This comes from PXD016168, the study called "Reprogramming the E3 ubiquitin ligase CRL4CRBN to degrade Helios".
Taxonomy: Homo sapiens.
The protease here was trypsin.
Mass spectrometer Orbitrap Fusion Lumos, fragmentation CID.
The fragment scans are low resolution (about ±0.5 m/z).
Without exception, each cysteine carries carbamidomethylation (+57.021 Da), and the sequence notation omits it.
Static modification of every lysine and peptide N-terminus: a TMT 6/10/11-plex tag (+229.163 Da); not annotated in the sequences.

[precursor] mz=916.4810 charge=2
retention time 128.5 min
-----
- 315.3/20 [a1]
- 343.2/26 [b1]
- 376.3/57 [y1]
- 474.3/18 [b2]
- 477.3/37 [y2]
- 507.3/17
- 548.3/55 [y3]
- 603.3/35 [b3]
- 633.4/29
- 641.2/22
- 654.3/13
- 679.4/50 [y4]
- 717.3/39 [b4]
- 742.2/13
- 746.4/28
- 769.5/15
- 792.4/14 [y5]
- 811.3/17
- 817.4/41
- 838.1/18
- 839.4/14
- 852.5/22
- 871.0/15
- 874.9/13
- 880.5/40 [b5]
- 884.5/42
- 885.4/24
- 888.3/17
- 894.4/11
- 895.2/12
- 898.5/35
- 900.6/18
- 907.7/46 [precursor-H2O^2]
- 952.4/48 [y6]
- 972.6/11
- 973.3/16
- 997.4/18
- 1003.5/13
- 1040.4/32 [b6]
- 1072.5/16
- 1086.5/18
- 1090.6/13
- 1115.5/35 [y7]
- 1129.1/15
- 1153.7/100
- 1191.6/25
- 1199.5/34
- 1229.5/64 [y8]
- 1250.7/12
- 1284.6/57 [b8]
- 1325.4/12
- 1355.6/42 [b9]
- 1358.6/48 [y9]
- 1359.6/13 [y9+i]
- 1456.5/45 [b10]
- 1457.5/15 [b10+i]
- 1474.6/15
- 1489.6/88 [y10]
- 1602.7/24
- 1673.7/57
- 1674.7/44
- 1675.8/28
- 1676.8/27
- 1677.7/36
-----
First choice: IMENYCLMATK
Estimated confidence: firm, 99%
Other contenders: -
Chemical formula: C74[13C]8H136N16[15N]2O22S3
Calculated monoisotopic mass: 1830.9448 Da
Precursor error: +1.5 ppm
Explained intensity: 49%
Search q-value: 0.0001
Protein: Tetratricopeptide repeat protein 21B (TTC21B, Q7Z4L5)
Residues: 1124-1134
Observed mass: 1830.947 Da
Stretches of unproven order: none